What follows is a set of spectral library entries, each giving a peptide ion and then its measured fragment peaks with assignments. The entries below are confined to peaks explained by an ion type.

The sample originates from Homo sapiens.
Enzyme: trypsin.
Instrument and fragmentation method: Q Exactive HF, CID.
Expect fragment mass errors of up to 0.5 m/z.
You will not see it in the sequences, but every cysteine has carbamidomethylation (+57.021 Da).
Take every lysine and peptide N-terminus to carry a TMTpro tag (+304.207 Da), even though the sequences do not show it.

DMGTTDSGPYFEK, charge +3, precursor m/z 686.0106
364.24 → 5 [y3++]
420.28 → 6 [b1]
451.34 → 79 [y1]
452.25 → 11 [y1 13C]
494.40 → 48 [y5++]
522.74 → 19 [y6++]
526.23 → 7 [b8-H2O++]
551.31 → 5 [b2]
562.34 → 5 [y2-H2O]
566.34 → 16 [y7++]
580.32 → 100 [y2]
581.27 → 16 [y2 13C]
583.89 → 13 [b9++]
656.33 → 25 [b10-H2O++]
665.48 → 58 [b10++]
674.16 → 14 [y9++]
709.36 → 15 [b4]
715.86 → 6 [y10-H2O++]
727.44 → 43 [y3]
728.37 → 11 [y3 13C]
729.92 → 27 [b11-H2O++]
738.95 → 77 [b11++]
794.44 → 23 [b12-H2O++]
803.50 → 47 [b12++]
810.40 → 17 [b5]
925.44 → 15 [b6]
987.51 → 8 [y5]
1012.47 → 19 [b7]
1051.42 → 4 [b8-H2O]
1069.44 → 39 [b8]
1070.44 → 9 [b8 13C]
1329.55 → 6 [b10]
Probability: 99%

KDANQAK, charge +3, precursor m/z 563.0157
426.72 → 50 [b2++]
451.35 → 36 [y1]
452.33 → 9 [y1 13C]
505.34 → 10 [y2-NH3]
519.25 → 17 [b4++]
522.34 → 20 [y2]
557.26 → 49 [precursor-H2O+++]
583.34 → 19 [b5++]
650.35 → 9 [y3]
764.21 → 100 [y4]
835.48 → 27 [y5]
836.48 → 7 [y5 13C]
Probability: 99%

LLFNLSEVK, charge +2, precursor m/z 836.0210
390.34 → 25 [a1]
418.29 → 68 [b1]
451.36 → 59 [y1]
531.30 → 47 [b2]
532.18 → 17 [b2 13C]
550.30 → 42 [y2]
678.40 → 51 [b3]
748.34 → 15 [y4-H2O]
766.44 → 57 [y4]
767.56 → 14 [y4 13C]
774.46 → 18 [b4-H2O]
792.47 → 44 [b4]
827.22 → 100 [precursor-H2O++]
879.59 → 38 [y5]
905.61 → 31 [b5]
992.64 → 15 [b6]
993.61 → 47 [y6]
1103.61 → 14 [b7-H2O]
1121.66 → 44 [b7]
1140.62 → 59 [y7]
1220.85 → 39 [b8]
1253.71 → 97 [y8]
1254.74 → 22 [y8 13C]
Probability: 99%

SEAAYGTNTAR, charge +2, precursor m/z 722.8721
392.27 → 22 [b1]
461.31 → 11 [y4]
521.26 → 38 [b2]
592.25 → 30 [b3]
619.23 → 26 [y6]
663.35 → 51 [b4]
714.00 → 100 [precursor-H2O++]
782.34 → 29 [y7]
826.45 → 34 [b5]
853.28 → 27 [y8]
883.49 → 9 [b6]
924.43 → 57 [y9]
925.45 → 10 [y9 13C]
984.49 → 23 [b7]
1053.50 → 33 [y10]
1098.51 → 12 [b8]
1199.56 → 10 [b9]
1270.59 → 23 [b10]
Probability: 99%